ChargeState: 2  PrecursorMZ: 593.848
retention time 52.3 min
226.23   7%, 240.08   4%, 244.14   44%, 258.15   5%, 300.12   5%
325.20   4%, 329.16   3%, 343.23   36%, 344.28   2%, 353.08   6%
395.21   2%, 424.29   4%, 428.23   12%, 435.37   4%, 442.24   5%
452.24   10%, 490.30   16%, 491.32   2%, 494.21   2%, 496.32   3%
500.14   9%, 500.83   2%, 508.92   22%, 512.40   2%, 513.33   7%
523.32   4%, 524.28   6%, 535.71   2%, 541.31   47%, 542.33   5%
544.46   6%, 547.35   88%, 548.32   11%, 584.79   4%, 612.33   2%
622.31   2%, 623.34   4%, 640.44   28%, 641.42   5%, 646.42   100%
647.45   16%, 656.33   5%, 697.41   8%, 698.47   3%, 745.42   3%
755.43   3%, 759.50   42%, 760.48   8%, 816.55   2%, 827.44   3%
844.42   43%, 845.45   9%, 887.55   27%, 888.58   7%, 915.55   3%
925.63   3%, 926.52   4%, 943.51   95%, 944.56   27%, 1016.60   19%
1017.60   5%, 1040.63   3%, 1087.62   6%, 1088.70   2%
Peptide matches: not identified

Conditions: Taxonomy: Granulicella sp. Conditions of this sample: strain: 5B5; genome: CP046444; material: cells (cytosolic protein extract); time: day 4 of growth; medium: PSYL5 medium. Digested with trypsin. MS/MS on LTQ Orbitrap Velos, fragmentation by CID. Fragment masses are of low resolution, good to about 0.5 m/z.